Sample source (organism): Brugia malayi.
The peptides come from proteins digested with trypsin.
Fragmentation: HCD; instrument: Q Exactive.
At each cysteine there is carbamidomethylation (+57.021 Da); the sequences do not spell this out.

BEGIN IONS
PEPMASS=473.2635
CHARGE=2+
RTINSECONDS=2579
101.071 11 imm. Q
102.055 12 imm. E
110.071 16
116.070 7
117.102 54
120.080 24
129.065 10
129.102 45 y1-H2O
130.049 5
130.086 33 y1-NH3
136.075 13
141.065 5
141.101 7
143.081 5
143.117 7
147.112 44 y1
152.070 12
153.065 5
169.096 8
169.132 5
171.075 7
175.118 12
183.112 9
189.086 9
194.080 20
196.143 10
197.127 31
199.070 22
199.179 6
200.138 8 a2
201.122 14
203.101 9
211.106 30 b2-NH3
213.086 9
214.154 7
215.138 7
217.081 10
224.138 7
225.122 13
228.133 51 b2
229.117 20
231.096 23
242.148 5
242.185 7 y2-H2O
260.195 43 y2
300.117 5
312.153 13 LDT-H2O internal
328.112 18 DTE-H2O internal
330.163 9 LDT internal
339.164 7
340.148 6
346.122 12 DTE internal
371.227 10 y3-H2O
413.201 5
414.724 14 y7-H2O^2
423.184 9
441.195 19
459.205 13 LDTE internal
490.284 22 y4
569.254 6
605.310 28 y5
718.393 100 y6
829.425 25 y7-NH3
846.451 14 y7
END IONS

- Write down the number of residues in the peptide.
  Residue count: 8.

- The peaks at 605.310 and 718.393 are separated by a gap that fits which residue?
  Taking the difference yields 113.083, in agreement with leucine or isoleucine (L/I), residue mass 113.084.

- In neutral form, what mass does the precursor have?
  944.512 Da, where the mass equals 2 times (m/z − 1.00728).

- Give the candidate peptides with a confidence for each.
  VQLDTELK (very likely)

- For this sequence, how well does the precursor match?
  We calculate m/z 473.2662, so the error is -5.7 ppm.

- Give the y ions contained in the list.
  y1, y2, y4, y5, y6 and y7.

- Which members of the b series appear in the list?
  b2.